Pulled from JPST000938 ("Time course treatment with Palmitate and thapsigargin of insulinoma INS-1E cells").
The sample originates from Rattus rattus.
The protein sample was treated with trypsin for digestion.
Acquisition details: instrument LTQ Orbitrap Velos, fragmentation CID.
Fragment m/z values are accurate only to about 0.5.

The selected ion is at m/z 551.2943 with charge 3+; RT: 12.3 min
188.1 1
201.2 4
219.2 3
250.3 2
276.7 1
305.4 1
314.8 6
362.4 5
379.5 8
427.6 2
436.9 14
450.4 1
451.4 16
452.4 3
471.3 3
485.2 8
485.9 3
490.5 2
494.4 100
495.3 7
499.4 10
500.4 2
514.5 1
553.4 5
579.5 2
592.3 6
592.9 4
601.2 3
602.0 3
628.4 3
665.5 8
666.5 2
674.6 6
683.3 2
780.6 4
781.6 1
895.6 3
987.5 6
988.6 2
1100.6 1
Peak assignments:
m/z 250.3: b2^2+
m/z 314.8: b3^2+
m/z 362.4: b1
m/z 379.5: b4^2+
m/z 436.9: b5^2+
m/z 451.4: y1
m/z 452.4: y1 iso1
m/z 471.3: a2
m/z 485.2: b6-18^2+
m/z 494.4: b6^2+
m/z 499.4: b2
m/z 500.4: b2 iso1
m/z 601.2: b8^2+
m/z 628.4: b3
m/z 665.5: y3
m/z 666.5: y3 iso1
m/z 780.6: y4
m/z 781.6: y4 iso1
m/z 895.6: y5
m/z 987.5: b6
m/z 988.6: b6 iso1
m/z 1100.6: b7
Best hit: [iTRAQ8plex]-GHEEDDITK[iTRAQ8plex] (confidence 0.99)
Calculated mass: 1650.8674 Da
Error: -3.8 ppm
Bond coverage: 8 of 8
Protein match: Wolframin ER transmembrane glycoprotein (Wfs1, E9PT53)
Residues: 845-853